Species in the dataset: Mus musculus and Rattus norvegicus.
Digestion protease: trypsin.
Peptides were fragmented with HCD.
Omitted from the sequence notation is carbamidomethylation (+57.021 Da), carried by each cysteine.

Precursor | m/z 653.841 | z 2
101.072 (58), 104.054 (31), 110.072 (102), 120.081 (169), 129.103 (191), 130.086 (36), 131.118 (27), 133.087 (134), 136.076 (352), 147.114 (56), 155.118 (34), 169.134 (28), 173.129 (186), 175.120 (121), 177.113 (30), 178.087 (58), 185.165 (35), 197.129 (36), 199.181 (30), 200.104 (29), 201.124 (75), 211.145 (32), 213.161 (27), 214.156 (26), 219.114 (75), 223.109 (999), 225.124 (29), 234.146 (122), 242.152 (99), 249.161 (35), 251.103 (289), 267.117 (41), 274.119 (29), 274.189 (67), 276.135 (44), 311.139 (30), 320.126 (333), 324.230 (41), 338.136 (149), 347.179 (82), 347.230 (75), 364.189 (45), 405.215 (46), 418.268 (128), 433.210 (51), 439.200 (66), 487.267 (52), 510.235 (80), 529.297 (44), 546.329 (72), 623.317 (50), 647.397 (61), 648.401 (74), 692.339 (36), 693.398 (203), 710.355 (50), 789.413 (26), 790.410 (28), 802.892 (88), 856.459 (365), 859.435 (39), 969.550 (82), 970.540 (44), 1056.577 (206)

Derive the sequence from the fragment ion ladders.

The precursor m/z of 653.841 at charge 2+ translates to a neutral mass of 1305.667 Da.

With water plus a proton (19.018) as the starting point, the y ladder from the C-terminus reads:
y1 147.114: +128.096 = K
y2 234.146: +87.032 = S
y3 347.230: +113.084 = L/I
y4 418.268: +71.038 = A
y5 546.329: +128.061 = Q
y6 693.398: +147.069 = F
y7 856.459: +163.061 = Y
y8 969.550: +113.091 = L/I
y9 1056.577: +87.027 = S
Going from the last y ion to the whole peptide (MH+): 250.10 = possibly S + Y (order not shown)

Here is the b series, read from the N-terminus and starting from a proton (1.007):
b2 251.103: +250.096 = possibly S + Y (order not shown)
b3 338.136: +87.033 = S

Combined: [gap 250.096]SLYFQALSK. These steps give only the mass of each gap. I and L are not distinguished.

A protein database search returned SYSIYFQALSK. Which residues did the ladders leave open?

Gap 250.096 -> SY (250.095)
The whole peptide comes to 1305.661 Da, against 1305.667 measured.

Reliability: 99%
Explained peaks: 101.07 -> imm Q; 120.08 -> imm F; 129.10 -> y1-H2O; 130.09 -> y1-NH3; 136.08 -> imm Y; 147.11 -> y1; 173.13 -> internal SI-CO; 200.10 -> internal QA; 201.12 -> internal SI; 223.11 -> a2; 234.15 -> y2; 251.10 -> b2; 276.14 -> internal FQ; 311.14 -> internal YF; 320.13 -> b3-H2O; 338.14 -> b3; 347.23 -> y3; 364.19 -> internal YSI; 418.27 -> y4; 433.21 -> b4-H2O; 439.20 -> internal YFQ; 510.24 -> internal YFQA; 529.30 -> y5-NH3; 546.33 -> y5; 693.40 -> y6; 856.46 -> y7; 969.55 -> y8; 1056.58 -> y9